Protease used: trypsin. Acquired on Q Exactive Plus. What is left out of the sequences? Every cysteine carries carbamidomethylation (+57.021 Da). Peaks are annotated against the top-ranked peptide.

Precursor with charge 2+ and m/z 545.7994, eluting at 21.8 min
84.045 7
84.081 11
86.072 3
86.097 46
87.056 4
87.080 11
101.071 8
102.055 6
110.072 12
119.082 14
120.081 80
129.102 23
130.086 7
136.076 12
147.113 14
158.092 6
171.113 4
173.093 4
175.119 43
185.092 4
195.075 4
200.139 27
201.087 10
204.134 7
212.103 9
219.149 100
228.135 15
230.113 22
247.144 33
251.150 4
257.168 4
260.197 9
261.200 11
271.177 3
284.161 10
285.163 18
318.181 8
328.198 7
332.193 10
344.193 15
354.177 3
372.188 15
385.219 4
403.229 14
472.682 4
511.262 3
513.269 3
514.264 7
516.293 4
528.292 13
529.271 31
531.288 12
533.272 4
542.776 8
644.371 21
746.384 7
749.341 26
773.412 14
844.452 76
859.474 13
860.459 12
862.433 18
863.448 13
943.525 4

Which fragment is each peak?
[(219.149, "a(2)+"), (120.081, "immonium F"), (844.452, "y(8)+"), (86.097, "immonium L/I"), (247.144, "b(2)+"), (129.102, "y(1)-H2O+"), (644.371, "y(6)+"), (773.412, "y(7)+"), (147.113, "y(1)+"), (403.229, "y(4)+"), (531.288, "y(5)+"), (84.081, "immonium K-NH3"), (332.193, "y(3)+"), (201.087, "int(AE)"), (101.071, "immonium Q"), (318.181, "b(3)+"), (204.134, "y(2)+"), (84.045, "immonium E-H2O"), (514.264, "y(5)-NH3+"), (130.086, "y(1)-NH3+"), (102.055, "immonium E"), (173.093, "int(AE-CO)"), (385.219, "y(4)-H2O+"), (171.113, "int(VA)"), (943.525, "y(9)+")]

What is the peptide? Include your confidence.
FVAELQAQGK - 99%

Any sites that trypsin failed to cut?
None.

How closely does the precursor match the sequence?
Theory gives m/z 545.7982; the error is then +2.2 ppm.